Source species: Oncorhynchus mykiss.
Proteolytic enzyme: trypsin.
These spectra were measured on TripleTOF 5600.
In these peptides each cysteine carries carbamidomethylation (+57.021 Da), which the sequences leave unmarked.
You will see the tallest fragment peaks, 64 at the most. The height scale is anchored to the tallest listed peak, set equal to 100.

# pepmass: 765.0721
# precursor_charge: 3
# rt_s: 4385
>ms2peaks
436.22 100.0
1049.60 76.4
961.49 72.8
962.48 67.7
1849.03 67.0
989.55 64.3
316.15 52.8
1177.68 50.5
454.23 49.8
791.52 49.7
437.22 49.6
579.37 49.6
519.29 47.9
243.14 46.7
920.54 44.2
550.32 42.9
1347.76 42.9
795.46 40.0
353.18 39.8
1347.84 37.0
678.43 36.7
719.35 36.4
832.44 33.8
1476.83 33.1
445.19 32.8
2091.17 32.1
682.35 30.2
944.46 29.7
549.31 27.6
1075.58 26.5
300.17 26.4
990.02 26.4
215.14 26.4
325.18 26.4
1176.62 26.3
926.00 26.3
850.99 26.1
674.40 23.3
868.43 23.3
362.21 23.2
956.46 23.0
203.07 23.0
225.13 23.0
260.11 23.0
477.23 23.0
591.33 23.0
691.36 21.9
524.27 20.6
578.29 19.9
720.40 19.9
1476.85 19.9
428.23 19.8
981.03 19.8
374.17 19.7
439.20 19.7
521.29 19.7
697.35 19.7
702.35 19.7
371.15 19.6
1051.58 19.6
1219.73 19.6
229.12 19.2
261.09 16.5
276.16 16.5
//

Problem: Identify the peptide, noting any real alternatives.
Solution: SDLEMQIEGLKEELVYLRK [0.99]

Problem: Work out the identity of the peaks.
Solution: 579.37 y4; 678.43 y5; 791.52 y6; 920.54 y7; 1049.60 y8; 1177.68 y9; 674.40 y11++; 1476.85 y12; 795.46 y13++; 1849.03 y15; 989.55 y16++; 2091.17 y17; 203.07 b2; 316.15 b3; 445.19 b4; 850.99 y14-NH3++; 981.03 y16-NH3++; 374.17 int LEM